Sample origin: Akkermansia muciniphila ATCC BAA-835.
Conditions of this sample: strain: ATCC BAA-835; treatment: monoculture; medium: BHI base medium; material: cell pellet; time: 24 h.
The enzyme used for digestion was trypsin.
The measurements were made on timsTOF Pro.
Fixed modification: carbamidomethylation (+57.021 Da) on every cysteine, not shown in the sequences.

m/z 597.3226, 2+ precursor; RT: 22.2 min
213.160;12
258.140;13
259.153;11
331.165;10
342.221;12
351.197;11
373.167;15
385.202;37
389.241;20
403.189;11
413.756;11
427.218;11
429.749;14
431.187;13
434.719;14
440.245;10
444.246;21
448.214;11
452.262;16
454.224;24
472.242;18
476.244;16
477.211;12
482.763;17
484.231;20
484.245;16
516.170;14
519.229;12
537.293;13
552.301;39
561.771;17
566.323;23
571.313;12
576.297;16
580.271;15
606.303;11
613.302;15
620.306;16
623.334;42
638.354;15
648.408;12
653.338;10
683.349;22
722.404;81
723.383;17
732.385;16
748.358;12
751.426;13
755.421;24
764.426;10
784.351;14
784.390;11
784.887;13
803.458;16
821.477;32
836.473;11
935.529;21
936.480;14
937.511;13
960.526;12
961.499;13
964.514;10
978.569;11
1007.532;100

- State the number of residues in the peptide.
  Its length is 11 residues.

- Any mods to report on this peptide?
  None.

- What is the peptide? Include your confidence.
  SVADVVAYIEK - near certain, 99%

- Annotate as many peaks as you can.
  y3 at 389.241; y4 at 552.301; y5 at 623.334; y6 at 722.404; y7 at 821.477; y9 at 1007.532; b3 at 258.140; b4 at 373.167; b5 at 472.242; b6 at 571.313; y5-NH3 at 606.303; y7-H2O at 803.458; b5-H2O at 454.224; a5 at 444.246

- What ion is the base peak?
  m/z 1007.532 is identified as y9, representing the last 9 residues (ADVVAYIEK), charge 1+.

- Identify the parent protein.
  Acyl carrier protein (acpP, B2UQS2), residues 67 to 77.